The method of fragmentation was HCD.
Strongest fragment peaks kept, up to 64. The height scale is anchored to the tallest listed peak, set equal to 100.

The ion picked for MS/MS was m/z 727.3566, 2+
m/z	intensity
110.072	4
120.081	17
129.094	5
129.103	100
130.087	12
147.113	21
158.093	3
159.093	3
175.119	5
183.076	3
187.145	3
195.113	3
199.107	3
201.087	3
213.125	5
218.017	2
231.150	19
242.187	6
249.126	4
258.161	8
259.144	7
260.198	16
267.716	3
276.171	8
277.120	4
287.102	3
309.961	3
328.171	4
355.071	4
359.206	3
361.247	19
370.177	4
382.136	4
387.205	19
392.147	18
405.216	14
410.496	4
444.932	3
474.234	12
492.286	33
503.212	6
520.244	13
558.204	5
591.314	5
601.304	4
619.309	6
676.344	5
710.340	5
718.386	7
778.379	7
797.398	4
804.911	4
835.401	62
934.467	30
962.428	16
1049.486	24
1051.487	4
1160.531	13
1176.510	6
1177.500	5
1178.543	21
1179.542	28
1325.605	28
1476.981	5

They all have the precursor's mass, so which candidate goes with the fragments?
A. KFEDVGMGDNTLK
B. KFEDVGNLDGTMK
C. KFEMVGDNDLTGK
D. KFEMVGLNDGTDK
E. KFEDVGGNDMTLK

Final answer: E, KFEDVGGNDMTLK. The matched b and y ions number 13 for A, 11 for B, 6 for C, 6 for D and 15 for E.

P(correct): 99%
Ions assigned:
- 147.113: y(1) +K
- 260.198: y(2) +L
- 361.247: y(3) +T
- 492.286: y(4) +M
- 778.379: y(7) +GND
- 835.401: y(8) +G
- 934.467: y(9) +V
- 1049.486: y(10) +D
- 1178.543: y(11) +E
- 1325.605: y(12) +F
- 276.171: b(2) +KF
- 405.216: b(3) +E
- 520.244: b(4) +D
- 619.309: b(5) +V
- 962.428: b(9)
- 129.103: y(1)-H2O
- 130.087: y(1)-NH3
- 242.187: y(2)-H2O
- 1160.531: y(11)-H2O
- 258.161: b(2)-H2O
- 259.144: b(2)-NH3
- 387.205: b(3)-H2O
- 503.212: b(4)-NH3
- 601.304: b(5)-H2O
- 1176.510: b(11)-H2O
- 1177.500: b(11)-NH3
- 591.314: a(5)
- 249.126: int FE-CO
- 277.120: int FE
- 287.102: int GND
- 392.147: int FED
- 120.081: immonium F
- 1179.542: y(11) isotope